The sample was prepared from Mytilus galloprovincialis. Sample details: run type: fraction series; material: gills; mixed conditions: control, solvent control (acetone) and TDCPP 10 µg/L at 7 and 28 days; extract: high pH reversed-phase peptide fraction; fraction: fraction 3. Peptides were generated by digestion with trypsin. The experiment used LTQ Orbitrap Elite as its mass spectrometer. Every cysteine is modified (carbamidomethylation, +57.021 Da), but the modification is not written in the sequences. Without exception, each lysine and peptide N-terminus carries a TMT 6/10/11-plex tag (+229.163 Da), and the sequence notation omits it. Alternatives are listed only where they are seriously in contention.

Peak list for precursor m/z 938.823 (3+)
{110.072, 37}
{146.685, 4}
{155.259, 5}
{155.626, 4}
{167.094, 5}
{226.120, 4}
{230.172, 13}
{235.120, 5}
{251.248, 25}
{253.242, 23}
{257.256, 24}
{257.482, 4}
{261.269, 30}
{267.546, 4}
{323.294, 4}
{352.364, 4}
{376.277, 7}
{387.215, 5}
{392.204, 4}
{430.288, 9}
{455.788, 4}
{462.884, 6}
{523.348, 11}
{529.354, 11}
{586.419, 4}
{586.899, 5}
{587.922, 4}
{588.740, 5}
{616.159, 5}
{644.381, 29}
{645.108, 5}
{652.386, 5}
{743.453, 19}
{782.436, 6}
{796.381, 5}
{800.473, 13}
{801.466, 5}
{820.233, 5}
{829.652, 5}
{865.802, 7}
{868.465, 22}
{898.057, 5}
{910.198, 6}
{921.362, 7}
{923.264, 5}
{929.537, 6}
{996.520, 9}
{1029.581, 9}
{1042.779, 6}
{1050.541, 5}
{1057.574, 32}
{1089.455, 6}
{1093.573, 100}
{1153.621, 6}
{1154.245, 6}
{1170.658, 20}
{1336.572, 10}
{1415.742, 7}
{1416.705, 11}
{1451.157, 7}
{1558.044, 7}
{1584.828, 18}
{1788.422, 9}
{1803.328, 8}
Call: TVVDVGQELIDEGHPQSEEFK, probability 0.99
PTMs: only the fixed ones
Elemental formula: C118[13C]8H198N28[15N]2O42
Theoretical neutral mass: 2813.4489 Da
Bond coverage: 15 of 20
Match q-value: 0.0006
Protein match: Spectrin beta chain (MGAL_10B079156, A0A8B6DFL6)
Residues: 1551-1571
Protein's organism: Mytilus galloprovincialis
Precursor neutral mass: 2813.447 Da
Identified fragments:
y7: 1093.57
imm. H: 110.07
b8: 1057.57
b4: 644.38
y5: 868.47
b9: 1170.66
b5: 743.45
b13: 1584.83
whole tag: 230.17
b6: 800.47
y2: 523.35
y10: 1416.71
b3: 529.35
b2: 430.29
y6: 996.52
a8: 1029.58
y1: 376.28
b9-17: 1153.62
int HP: 235.12
y3: 652.39
int PQ: 226.12